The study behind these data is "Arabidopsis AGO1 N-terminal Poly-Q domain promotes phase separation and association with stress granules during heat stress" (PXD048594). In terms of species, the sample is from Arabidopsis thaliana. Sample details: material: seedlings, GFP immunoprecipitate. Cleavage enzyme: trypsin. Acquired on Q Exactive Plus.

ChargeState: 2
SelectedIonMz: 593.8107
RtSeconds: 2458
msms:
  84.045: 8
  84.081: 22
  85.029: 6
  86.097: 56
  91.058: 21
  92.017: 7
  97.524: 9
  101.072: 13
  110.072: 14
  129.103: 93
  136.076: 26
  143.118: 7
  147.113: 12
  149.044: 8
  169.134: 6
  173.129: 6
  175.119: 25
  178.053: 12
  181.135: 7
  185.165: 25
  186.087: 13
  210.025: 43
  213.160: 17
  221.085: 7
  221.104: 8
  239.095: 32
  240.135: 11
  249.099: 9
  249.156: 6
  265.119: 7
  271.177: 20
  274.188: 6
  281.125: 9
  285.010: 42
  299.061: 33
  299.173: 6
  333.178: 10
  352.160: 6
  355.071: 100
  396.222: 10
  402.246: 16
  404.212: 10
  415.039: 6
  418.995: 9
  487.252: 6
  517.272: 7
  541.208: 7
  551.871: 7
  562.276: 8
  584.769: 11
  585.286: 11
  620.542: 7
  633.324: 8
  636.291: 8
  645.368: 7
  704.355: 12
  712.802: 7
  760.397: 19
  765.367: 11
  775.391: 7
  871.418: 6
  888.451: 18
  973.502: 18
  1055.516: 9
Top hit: AGGLQDKDGGIR, 0.99
Matched intensity: 23%
Bond coverage: 7 of 11
Order not fixed by the main ion series: A1-G3, G9-I11
Labelled peaks:
- 84.05: immonium Q-NH3
- 84.08: immonium K-NH3
- 86.10: immonium L/I
- 101.07: a2
- 175.12: y1
- 186.09: b3
- 271.18: y2-NH3
- 299.17: b4
- 402.25: y4
- 517.27: y5
- 645.37: y6
- 760.40: y7
- 888.45: y8